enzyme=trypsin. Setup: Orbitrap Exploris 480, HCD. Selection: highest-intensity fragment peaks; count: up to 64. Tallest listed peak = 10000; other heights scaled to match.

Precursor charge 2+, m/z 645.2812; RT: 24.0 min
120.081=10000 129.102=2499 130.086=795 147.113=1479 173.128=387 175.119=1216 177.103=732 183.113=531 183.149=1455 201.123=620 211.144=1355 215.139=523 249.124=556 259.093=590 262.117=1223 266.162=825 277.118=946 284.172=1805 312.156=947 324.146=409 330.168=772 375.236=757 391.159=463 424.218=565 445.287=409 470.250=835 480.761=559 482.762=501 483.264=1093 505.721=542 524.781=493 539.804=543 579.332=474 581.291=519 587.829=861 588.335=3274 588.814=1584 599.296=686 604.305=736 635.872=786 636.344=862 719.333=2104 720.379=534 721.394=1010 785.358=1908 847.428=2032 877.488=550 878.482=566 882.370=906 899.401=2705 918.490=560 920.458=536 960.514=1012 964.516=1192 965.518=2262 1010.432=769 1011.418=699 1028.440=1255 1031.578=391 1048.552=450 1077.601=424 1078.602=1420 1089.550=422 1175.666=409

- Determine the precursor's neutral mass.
  Evaluating 2 × (m/z − 1.00728) gives 1288.548 Da.

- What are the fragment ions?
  {"147.113": "y1+ +K", "284.172": "y2+ +H", "470.250": "y3+ +W", "599.296": "y4+ +E", "785.358": "y6+ +GE", "899.401": "y7+ +N", "1028.440": "y8+ +E", "262.117": "b3+ +GGF", "391.159": "b4+ +E", "129.102": "y1-H2O+", "130.086": "y1-NH3+", "266.162": "y2-H2O+", "581.291": "y4-H2O+", "882.370": "y7-NH3+", "1010.432": "y8-H2O+", "1011.418": "y8-NH3+", "505.721": "y8-H2O++", "120.081": "imm F"}

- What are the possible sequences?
  GGFENGEEWHK, 99%

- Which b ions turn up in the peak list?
  b3 and b4.

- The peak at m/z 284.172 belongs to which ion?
  The ion y2+ gives the peak at m/z 284.172; it corresponds to the last 2 residues (HK), charge 1+.